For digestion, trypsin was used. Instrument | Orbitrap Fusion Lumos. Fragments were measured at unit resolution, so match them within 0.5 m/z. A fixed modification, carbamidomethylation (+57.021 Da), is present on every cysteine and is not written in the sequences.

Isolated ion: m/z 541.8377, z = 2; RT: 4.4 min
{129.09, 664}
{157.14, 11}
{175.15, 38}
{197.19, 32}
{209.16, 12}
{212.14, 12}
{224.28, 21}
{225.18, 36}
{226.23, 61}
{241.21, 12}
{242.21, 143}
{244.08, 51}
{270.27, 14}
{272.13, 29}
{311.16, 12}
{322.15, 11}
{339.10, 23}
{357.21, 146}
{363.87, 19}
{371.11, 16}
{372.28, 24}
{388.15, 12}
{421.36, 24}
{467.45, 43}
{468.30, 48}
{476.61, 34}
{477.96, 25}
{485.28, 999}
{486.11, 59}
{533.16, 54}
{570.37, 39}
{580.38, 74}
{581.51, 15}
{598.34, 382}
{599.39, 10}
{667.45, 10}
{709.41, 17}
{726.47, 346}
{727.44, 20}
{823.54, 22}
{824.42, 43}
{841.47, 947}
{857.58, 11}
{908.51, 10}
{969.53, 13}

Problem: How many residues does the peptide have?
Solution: The peptide is 9 residues long.

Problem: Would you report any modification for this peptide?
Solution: No modifications to list.

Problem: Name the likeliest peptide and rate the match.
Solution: LKDKIPNVR
Match probability: 0.99
Other possibilities: -

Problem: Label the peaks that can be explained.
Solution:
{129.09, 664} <?>
{157.14, 11} <?>
{175.15, 38} <y_1>
{197.19, 32} <?>
{209.16, 12} <?>
{212.14, 12} <?>
{224.28, 21} <b_2-H2O>
{225.18, 36} <b_2-NH3>
{226.23, 61} <?>
{241.21, 12} <?>
{242.21, 143} <b_2>
{244.08, 51} <?>
{270.27, 14} <?>
{272.13, 29} <?>
{311.16, 12} <?>
{322.15, 11} <?>
{339.10, 23} <b_3-H2O>
{357.21, 146} <b_3>
{363.87, 19} <?>
{371.11, 16} <?>
{372.28, 24} <?>
{388.15, 12} <?>
{421.36, 24} <y_7^2>
{467.45, 43} <?>
{468.30, 48} <?>
{476.61, 34} <?>
{477.96, 25} <?>
{485.28, 999} <y_4 or b_4>
{486.11, 59} <?>
{533.16, 54} <?>
{570.37, 39} <a_5>
{580.38, 74} <?>
{581.51, 15} <?>
{598.34, 382} <y_5>
{599.39, 10} <y_5+i>
{667.45, 10} <?>
{709.41, 17} <?>
{726.47, 346} <y_6>
{727.44, 20} <y_6+i>
{823.54, 22} <y_7-H2O>
{824.42, 43} <y_7-NH3>
{841.47, 947} <y_7>
{857.58, 11} <?>
{908.51, 10} <b_8>
{969.53, 13} <?>